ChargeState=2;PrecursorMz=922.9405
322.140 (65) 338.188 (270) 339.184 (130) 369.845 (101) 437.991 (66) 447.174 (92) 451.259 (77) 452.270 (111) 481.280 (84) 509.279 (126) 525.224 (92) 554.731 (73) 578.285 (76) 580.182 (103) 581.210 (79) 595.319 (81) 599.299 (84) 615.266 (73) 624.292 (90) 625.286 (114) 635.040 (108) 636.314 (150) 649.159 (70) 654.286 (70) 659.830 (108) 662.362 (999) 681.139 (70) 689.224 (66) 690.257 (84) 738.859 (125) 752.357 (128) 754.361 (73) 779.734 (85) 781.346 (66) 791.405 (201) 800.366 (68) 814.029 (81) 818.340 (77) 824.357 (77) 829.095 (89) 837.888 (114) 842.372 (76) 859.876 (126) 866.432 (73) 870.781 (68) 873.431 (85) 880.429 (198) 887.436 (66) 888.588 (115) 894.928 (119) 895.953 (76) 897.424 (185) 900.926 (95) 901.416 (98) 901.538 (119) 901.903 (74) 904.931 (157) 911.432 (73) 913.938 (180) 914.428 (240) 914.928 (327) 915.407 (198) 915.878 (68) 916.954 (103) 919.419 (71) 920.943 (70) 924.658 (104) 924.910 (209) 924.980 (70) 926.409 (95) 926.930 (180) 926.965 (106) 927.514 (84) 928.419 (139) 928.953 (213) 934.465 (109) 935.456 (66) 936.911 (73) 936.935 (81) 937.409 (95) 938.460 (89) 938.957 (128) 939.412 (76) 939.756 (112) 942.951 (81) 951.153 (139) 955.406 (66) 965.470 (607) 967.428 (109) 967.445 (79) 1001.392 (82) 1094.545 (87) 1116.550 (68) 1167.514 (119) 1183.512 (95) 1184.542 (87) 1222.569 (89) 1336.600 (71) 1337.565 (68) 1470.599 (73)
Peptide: AVD(-h2o)QLNEQSSEPNIYR 85%
PTMs: dehydration on D3; Formula: C78H121N23O29; Precursor error: -2.0 ppm; Explained intensity: 33%; Backbone bonds with an ion: 11 of 15; From protein: Cathelicidin-1 (CATHL1, P22226); Location: 41-56; Protein's organism: Bos taurus
Interpreted peaks:
y2	338.188
y3	451.259
y5	662.362
y6	791.405
y8	965.470
y10	1222.569
y11	1336.600
y14²⁺	837.888
y15²⁺	887.436
b5	509.279
b7	752.357
b8	880.429
b9	967.445
b11	1183.512
a5	481.280
p-H2O²⁺	913.938
p-NH3²⁺	914.428
p-NH3²⁺ 13C	914.928

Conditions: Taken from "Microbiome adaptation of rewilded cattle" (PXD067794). The sample is from Bos taurus. The study examines the gut microbiome of a herd of rewilded cattle foraging on forest plants, grasses and seaweeds, using metagenomics, metaproteomics and plant DNA sequencing. Faecal samples from one collection period were analysed by metaproteomics to see which forages are digested and how microbial functions look. Sample details: material: feces; setting: rewilded free-ranging herd, forest and coastal foraging; extract: microbial cell protein, in-gel tryptic digest. Protease: trypsin. Analysis was carried out on timsTOF Pro.